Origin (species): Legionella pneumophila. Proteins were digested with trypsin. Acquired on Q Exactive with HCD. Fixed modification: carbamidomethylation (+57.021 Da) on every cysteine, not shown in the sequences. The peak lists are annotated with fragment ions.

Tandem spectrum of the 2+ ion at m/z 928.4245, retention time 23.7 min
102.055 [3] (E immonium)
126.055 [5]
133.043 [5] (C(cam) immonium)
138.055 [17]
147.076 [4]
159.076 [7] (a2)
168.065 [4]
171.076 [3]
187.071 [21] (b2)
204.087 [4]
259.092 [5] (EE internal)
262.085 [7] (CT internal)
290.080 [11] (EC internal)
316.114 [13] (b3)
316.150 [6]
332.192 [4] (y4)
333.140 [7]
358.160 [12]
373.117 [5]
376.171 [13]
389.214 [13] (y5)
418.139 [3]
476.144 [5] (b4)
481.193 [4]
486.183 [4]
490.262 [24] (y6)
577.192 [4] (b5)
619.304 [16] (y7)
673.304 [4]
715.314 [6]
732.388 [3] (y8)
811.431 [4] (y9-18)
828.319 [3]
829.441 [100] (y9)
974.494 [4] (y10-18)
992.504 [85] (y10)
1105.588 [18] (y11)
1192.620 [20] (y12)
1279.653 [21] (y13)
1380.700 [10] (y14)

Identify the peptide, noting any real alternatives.
GEECTSSIYPIETGGGAK
Certainty: high, 99%

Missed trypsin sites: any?
No, none.

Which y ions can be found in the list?
y4, y5, y6, y7, y8, y9, y10, y11, y12, y13 and y14.

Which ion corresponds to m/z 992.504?
Ion y10 is the peak at m/z 992.504: the last 10 residues (YPIETGGGAK), charge 1+.

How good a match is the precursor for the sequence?
Theoretical m/z = 928.4226, thus error = +2.1 ppm.